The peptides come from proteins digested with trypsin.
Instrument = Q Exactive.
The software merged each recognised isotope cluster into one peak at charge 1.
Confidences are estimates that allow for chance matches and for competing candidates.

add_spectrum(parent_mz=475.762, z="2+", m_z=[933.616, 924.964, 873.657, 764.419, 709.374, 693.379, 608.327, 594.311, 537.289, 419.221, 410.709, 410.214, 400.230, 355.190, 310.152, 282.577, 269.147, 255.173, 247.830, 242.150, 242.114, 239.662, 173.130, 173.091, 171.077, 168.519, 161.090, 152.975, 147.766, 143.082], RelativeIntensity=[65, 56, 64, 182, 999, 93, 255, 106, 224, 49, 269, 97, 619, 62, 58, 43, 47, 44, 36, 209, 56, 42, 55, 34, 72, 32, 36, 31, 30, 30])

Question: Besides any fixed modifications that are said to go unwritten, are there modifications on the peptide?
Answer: No reportable modification.

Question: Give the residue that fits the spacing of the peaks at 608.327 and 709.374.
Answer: Here the gap is 101.047, a match for threonine (T) with its residue mass of 101.048.

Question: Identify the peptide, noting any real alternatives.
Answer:
1. IQTAHPAGR (confidence 0.98)

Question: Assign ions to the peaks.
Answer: 400.230 y4, 537.289 y5, 269.147 y5++, 608.327 y6, 709.374 y7, 355.190 y7++, 419.221 y8++, 242.150 b2, 410.214 y8-H2O++, 410.709 y8-NH3++, 173.091 TA internal, 310.152 TAH internal

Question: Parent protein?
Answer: Protein furry homolog-like (FRYL, O94915), residues 1294 to 1302.

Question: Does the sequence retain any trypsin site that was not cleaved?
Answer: Zero.

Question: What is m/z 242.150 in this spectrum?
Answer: Assignment for m/z 242.150: b2, i.e. the first 2 residues (IQ), charge 1+.

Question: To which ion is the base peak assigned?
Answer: m/z 709.374 is assigned as y7, that is, the last 7 residues (TAHPAGR), charge 1+.